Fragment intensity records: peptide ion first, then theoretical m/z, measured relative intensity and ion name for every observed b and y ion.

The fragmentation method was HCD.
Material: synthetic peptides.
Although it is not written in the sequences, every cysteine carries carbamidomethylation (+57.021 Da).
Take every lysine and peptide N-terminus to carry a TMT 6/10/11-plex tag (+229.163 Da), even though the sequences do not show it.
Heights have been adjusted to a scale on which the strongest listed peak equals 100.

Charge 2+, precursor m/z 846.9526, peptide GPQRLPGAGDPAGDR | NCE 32
m=175.119 h=20 y1
m=515.257 h=100 y5
m=589.828 h=7 b10^2
m=668.404 h=3 b4
m=759.897 h=6 b14^2
m=781.488 h=2 b5
m=815.364 h=4 y9
m=912.417 h=3 y10
m=1025.501 h=1 y11
m=1178.648 h=70 b10
m=1518.786 h=7 b14

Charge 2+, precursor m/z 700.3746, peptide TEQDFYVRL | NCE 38
m=132.102 h=2 y1
m=288.203 h=6 y2
m=331.218 h=13 b1
m=387.271 h=4 y3
m=460.260 h=16 b2
m=550.335 h=5 y4
m=588.319 h=8 b3
m=634.827 h=15 b8^2
m=697.403 h=61 y5
m=703.346 h=100 b4
m=812.430 h=4 y6
m=850.414 h=40 b5
m=940.489 h=9 y7
m=1013.478 h=28 b6
m=1069.531 h=8 y8
m=1112.546 h=10 b7

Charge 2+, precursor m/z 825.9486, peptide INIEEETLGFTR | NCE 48
m=175.119 h=82 y1
m=276.167 h=16 y2
m=343.254 h=65 b1
m=423.235 h=6 y3
m=457.297 h=100 b2
m=480.257 h=15 y4
m=570.381 h=33 b3
m=593.341 h=10 y5
m=694.388 h=11 y6
m=699.424 h=41 b4
m=823.431 h=8 y7
m=828.466 h=25 b5
m=952.473 h=6 y8
m=957.509 h=16 b6
m=1058.557 h=4 b7
m=1081.516 h=1 y9
m=1194.600 h=2 y10
m=1308.643 h=2 y11

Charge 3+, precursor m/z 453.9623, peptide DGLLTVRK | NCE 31
m=266.692 h=7 y2^2
m=316.226 h=13 y3^2
m=345.197 h=37 b1
m=366.750 h=9 y4^2
m=376.276 h=100 y1
m=402.219 h=56 b2
m=423.292 h=9 y5^2

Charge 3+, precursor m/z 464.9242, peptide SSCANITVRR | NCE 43
m=175.119 h=100 y1
m=215.648 h=4 y3^2
m=266.172 h=3 y4^2
m=317.202 h=13 b1
m=322.714 h=4 y5^2
m=331.220 h=4 y2
m=379.735 h=2 y6^2
m=404.234 h=33 b2
m=415.254 h=5 y7^2
m=430.288 h=5 y3
m=495.269 h=3 y8^2
m=531.336 h=14 y4
m=538.785 h=6 y9^2
m=564.265 h=60 b3
m=609.827 h=6 b9^2
m=635.302 h=37 b4
m=644.420 h=4 y5
m=749.345 h=35 b5
m=829.500 h=3 y7

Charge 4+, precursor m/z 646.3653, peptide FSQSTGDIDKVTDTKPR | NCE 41
m=175.119 h=19 y1
m=272.172 h=23 y2
m=315.218 h=3 y3^2
m=365.742 h=100 y4^2
m=377.239 h=28 b1
m=423.256 h=3 y5^2
m=464.271 h=24 b2
m=468.298 h=22 y8^3
m=473.780 h=3 y6^2
m=506.640 h=2 y9^3
m=523.314 h=3 y7^2
m=544.335 h=20 y10^3
m=592.329 h=24 b3
m=601.684 h=2 y12^3
m=635.367 h=4 y13^3
m=664.377 h=2 y14^3
m=679.361 h=12 b4
m=701.943 h=12 y8^2
m=730.477 h=22 y4
m=736.074 h=3 y16^3
m=759.456 h=5 y9^2
m=769.417 h=4 b10^2
m=771.096 h=1 b15^3
m=780.409 h=3 b5
m=803.447 h=5 b16^3
m=815.998 h=6 y10^2
m=818.951 h=1 b11^2
m=837.430 h=3 b6
m=845.504 h=4 y5
m=873.512 h=2 y11^2
m=902.022 h=5 y12^2
m=926.988 h=8 b13^2
m=946.552 h=10 y6
m=952.457 h=21 b7
m=996.062 h=5 y14^2
m=1045.620 h=5 y7
m=1065.541 h=2 b8
m=1103.608 h=2 y16^2
m=1180.568 h=8 b9

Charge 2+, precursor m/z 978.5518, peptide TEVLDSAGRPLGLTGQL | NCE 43
m=132.102 h=2 y1
m=260.160 h=3 y2
m=317.182 h=3 y3
m=331.218 h=39 b1
m=418.230 h=3 y4
m=460.260 h=100 b2
m=559.329 h=49 b3
m=579.819 h=6 b9^2
m=588.335 h=2 y6
m=672.413 h=19 b4
m=684.888 h=1 b11^2
m=699.391 h=3 y14^2
m=713.399 h=2 b12^2
m=787.440 h=47 b5
m=798.472 h=13 y8
m=848.975 h=2 b15^2
m=874.472 h=14 b6
m=913.004 h=2 b16^2
m=945.509 h=7 b7
m=954.573 h=1 y9
m=1002.531 h=7 b8
m=1011.595 h=5 y10
m=1082.632 h=4 y11
m=1158.632 h=1 b9
m=1169.664 h=43 y12
m=1284.691 h=12 y13
m=1397.775 h=9 y14
m=1496.843 h=6 y15
m=1625.886 h=4 y16

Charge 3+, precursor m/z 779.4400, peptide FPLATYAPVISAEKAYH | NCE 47
m=156.077 h=58 y1
m=319.140 h=8 y2
m=377.239 h=100 b1
m=390.177 h=2 y3
m=474.291 h=11 b2
m=587.375 h=34 b3
m=658.413 h=40 b4
m=747.435 h=4 y4
m=759.460 h=38 b5
m=876.478 h=2 y5
m=922.524 h=8 b6
m=947.515 h=1 y6
m=993.561 h=8 b7
m=1034.547 h=3 y7
m=1147.631 h=1 y8

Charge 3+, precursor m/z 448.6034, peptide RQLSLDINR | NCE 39
m=175.119 h=27 y1
m=193.639 h=9 b1^2
m=257.669 h=7 b2^2
m=289.162 h=6 y2
m=314.211 h=3 b3^2
m=357.727 h=10 b4^2
m=386.271 h=9 b1
m=402.246 h=39 y3
m=414.269 h=6 b5^2
m=471.782 h=100 b6^2
m=514.330 h=2 b2
m=517.273 h=24 y4
m=528.324 h=4 b7^2
m=585.346 h=6 b8^2
m=630.357 h=12 y5
m=714.446 h=2 b4
m=717.389 h=13 y6
m=830.473 h=3 y7
m=942.557 h=3 b6
m=958.532 h=2 y8

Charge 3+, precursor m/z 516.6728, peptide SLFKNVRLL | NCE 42
m=132.102 h=7 y1
m=245.186 h=7 y2
m=317.202 h=28 b1
m=401.287 h=8 y3
m=430.286 h=44 b2
m=467.810 h=66 b4^2
m=486.332 h=4 y6^2
m=500.355 h=7 y4
m=524.831 h=100 b5^2
m=559.866 h=22 y7^2
m=574.366 h=35 b6^2
m=577.355 h=12 b3
m=614.398 h=11 y5
m=616.408 h=17 y8^2
m=1118.725 h=2 y7

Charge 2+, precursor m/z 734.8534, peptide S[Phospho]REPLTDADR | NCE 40
m=175.119 h=100 y1
m=361.183 h=75 y3
m=476.210 h=3 y4
m=577.258 h=3 y5
m=787.394 h=28 y7
m=916.437 h=7 y8
m=1179.561 h=9 b8

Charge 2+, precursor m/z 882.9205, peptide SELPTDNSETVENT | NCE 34
m=120.066 h=5 y1
m=234.108 h=10 y2
m=317.202 h=4 b1
m=363.151 h=4 y3
m=446.245 h=35 b2
m=559.329 h=100 b3
m=656.382 h=4 b4
m=757.429 h=14 b5
m=872.456 h=37 b6
m=986.499 h=16 b7
m=1073.531 h=7 b8
m=1202.574 h=14 b9
m=1303.621 h=8 b10
m=1531.733 h=3 b12

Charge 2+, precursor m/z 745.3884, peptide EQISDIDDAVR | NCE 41
m=175.119 h=78 y1
m=274.187 h=6 y2
m=345.224 h=100 y3
m=359.213 h=44 b1
m=460.251 h=72 y4
m=487.271 h=61 b2
m=575.278 h=6 y5
m=600.355 h=28 b3
m=687.387 h=13 b4
m=688.362 h=44 y6
m=802.414 h=70 b5
m=890.421 h=14 y8
m=915.498 h=7 b6
m=1003.505 h=8 y9
m=1030.525 h=14 b7
m=1131.564 h=9 y10
m=1145.552 h=32 b8
m=1216.589 h=9 b9

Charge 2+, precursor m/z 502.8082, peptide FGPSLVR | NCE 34
m=175.119 h=100 y1
m=274.187 h=5 y2
m=377.239 h=20 b1
m=387.271 h=2 y3
m=434.260 h=16 b2
m=474.303 h=2 y4
m=531.313 h=1 b3
m=571.356 h=10 y5
m=618.345 h=38 b4
m=628.378 h=30 y6
m=731.429 h=67 b5
m=830.497 h=26 b6